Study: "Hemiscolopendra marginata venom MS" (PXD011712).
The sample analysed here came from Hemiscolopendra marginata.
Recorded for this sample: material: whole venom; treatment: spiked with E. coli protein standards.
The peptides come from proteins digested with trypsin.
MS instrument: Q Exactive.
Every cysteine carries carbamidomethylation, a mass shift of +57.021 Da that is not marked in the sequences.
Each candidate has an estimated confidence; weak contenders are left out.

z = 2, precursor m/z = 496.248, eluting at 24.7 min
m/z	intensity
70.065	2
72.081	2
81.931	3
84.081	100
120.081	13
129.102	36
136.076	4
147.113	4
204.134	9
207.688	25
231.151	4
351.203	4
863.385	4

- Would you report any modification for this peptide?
  No, none.

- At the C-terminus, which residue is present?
  Lysine, written K.

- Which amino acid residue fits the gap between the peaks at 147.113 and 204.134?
  The residue matching the gap of 57.021 is glycine (G), residue mass 57.021.

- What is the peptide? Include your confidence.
  KFSDYFGK (confidence 0.99)

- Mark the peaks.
  147.113 [y1 +K], 204.134 [y2 +G], 351.203 [y3 +F], 863.385 [y7], 129.102 [y1-H2O], 84.081 [imm K-NH3], 120.081 [imm F], 136.076 [imm Y]

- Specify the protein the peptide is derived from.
  Venom protein (A0A646QFF7), residues 171 to 178.

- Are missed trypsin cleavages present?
  Cleavage did not occur after K1; the total is 1.

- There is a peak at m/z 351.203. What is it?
  Ion y3 is the peak at m/z 351.203: the last 3 residues (FGK), charge 1+.